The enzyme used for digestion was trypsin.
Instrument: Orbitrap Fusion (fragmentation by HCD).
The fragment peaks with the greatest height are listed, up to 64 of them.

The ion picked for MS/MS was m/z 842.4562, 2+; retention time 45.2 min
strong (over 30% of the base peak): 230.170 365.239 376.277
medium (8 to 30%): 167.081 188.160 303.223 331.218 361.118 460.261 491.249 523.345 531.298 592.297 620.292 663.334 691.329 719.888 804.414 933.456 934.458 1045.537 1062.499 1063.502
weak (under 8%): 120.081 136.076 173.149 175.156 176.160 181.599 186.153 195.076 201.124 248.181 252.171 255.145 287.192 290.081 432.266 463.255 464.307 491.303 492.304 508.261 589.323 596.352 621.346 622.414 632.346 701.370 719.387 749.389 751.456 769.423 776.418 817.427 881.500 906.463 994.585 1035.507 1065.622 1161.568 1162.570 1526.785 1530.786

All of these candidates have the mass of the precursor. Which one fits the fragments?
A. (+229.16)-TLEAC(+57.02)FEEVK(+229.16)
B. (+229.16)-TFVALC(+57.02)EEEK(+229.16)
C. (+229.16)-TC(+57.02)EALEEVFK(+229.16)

Option C.

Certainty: very high
Peak annotations: 230.170: tag ion; 376.277: y1; 691.329: b4; 620.292: b3; 523.345: y2; 1063.502: b7 M+1; 331.218: b1; 934.458: b6 M+1; 592.297: a3; 1062.499: b7; 933.456: b6; 303.223: a1; 804.414: b5; 491.249: b2; 361.118: C(+57.02)EA internal; 663.334: a4; 622.414: y3; 463.255: a2; 751.456: y4; 120.081: imm. F; 776.418: a5; 1161.568: b8